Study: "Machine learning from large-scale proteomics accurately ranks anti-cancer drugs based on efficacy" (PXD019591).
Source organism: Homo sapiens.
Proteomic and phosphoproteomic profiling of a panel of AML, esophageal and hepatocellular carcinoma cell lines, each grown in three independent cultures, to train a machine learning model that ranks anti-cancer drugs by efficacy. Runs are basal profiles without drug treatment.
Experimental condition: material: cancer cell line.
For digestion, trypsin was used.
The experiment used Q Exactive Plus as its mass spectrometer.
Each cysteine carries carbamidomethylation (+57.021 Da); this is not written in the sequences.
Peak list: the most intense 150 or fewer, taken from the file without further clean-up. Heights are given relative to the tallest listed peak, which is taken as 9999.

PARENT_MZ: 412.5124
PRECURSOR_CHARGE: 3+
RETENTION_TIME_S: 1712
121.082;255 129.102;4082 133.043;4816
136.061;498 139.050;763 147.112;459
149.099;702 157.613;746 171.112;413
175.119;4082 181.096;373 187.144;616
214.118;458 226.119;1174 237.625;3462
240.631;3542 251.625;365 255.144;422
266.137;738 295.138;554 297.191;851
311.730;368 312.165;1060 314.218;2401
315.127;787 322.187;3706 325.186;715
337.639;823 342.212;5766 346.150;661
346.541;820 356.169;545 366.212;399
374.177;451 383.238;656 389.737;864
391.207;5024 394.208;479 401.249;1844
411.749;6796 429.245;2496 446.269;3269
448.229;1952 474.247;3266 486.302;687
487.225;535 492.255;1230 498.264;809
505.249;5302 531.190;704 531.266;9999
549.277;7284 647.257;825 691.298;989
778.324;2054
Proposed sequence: KGGVSCGTS[Phospho]FR
How sure: 0.95
Modified residues: phosphorylation on S9
Intensity explained: 42%
Bond coverage: 6 of 10
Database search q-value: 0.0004
Protein match: Wings apart-like protein homolog (WAPL, Q7Z5K2)
Measured neutral mass: 1234.515 Da
Fragment matches: y1 at 175.119, y2 at 322.187, y5 at 647.257, b4 at 342.212, b5 at 429.245, b6^2+ at 295.138, b8^2+ at 374.177, y3-98 at 391.207, y4-98 at 492.255, y5-98 at 549.277, y5-18^2+ at 315.127, b3-17 at 226.119, b4-17 at 325.186, a4 at 314.218, a5 at 401.249, internal GGV at 214.118, immonium C(cam) at 133.043